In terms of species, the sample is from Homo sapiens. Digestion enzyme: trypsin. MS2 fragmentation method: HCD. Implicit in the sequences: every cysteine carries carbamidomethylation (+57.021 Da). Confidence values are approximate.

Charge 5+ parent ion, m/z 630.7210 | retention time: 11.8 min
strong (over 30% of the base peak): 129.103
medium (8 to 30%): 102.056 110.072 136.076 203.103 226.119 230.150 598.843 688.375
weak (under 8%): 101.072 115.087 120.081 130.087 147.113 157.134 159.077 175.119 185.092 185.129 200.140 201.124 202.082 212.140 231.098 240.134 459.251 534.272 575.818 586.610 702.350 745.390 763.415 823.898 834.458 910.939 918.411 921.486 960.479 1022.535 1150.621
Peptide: TKTENSGEALAKVEDSNPQKTSATKNCLK
Conf.: fairly confident, 90%
Mods: only the fixed ones
Monoisotopic mass: 3148.5670 Da
Matched intensity: 63%
Bonds covered: 13 of 28
From protein: Thymocyte nuclear protein 1 (THYN1, Q9P016)
Order taken from the database: T1-K2, T3-A9, L10-K12, E14-S16, P18-Q19, T24-K25, N26-L28
Explained peaks: 147.113 -> y1 +K; 534.272 -> y4 +NCL; 763.415 -> y6 +TK; 834.458 -> y7 +A; 921.486 -> y8 +S; 1022.535 -> y9 +T; 1150.621 -> y10 +K; 575.818 -> y10^2; 688.375 -> y12^2 +PQ; 459.251 -> y12^3; 745.390 -> y13^2 +N; 910.939 -> y16^2 +EDS; 960.479 -> y17^2 +V; 230.150 -> b2 +TK; 918.411 -> b9; 129.103 -> y1-H2O; 130.087 -> y1-NH3; 212.140 -> b2-H2O; 101.072 -> Imm-Q; 102.056 -> Imm-E